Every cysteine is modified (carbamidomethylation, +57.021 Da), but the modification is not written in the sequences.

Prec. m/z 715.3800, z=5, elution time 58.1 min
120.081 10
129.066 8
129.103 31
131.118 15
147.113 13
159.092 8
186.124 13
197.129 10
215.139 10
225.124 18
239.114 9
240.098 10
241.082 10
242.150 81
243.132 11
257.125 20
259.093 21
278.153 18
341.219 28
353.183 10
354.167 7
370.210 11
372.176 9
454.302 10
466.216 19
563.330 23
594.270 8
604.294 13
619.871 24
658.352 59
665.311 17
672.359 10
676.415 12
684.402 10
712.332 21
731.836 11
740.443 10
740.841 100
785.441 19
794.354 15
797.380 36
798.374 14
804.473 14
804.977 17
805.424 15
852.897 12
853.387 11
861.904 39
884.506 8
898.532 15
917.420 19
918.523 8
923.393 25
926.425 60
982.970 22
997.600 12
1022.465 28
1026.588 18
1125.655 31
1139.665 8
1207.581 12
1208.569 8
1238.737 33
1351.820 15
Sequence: IQVLTDKIDVLLQQIEELGSEGKVEEAQGMMK as its M+1 isotope (confidence 90%)
Elemental formula: C154H263N39O53S2 | Monoisotopic mass: 3570.8525 Da | Intensity explained: 79% | Bonds covered: 23 of 31 | From protein: Luc7-like protein 3 (LUC7L3, O95232) | Protein positions: 129-160 | Measured neutral mass: 3571.864 Da (M+1 peak) | Order taken from the database: I1-Q2, T5-D9, S20-E21, G22-K23, G29-M30
Assignments:
  129.103 y1-H2O
  147.113 y1
  186.124 int. GK
  197.129 int. LT-H2O
  215.139 int. LT
  225.124 b2-NH3
  241.082 int. EE-H2O
  242.150 b2
  243.132 int. IE
  257.125 int. QQ
  259.093 int. EE
  278.153 y2
  341.219 b3
  354.167 int. IEE-H2O
  370.210 int. LQQ
  372.176 int. IEE
  454.302 b4
  466.216 y4
  563.330 b10++
  594.270 y5
  604.294 y11++
  619.871 b11++
  665.311 y6
  676.415 b12++
  712.332 y13++
  731.836 y14-H2O++
  740.443 b13++
  740.841 y14++
  794.354 y7
  797.380 y15++
  804.473 b14++
  804.977 b14++ M+1
  852.897 y16-H2O++
  853.387 y16-NH3++
  861.904 y16++
  917.420 y17-H2O++
  923.393 y8
  926.425 y17++
  982.970 y18++
  1022.465 y9
  1026.588 b9
  1125.655 b10
  1207.581 y11
  1238.737 b11
  1351.820 b12

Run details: The specimen is from Homo sapiens. Protease for the digest: trypsin. Fragmentation was carried out by HCD.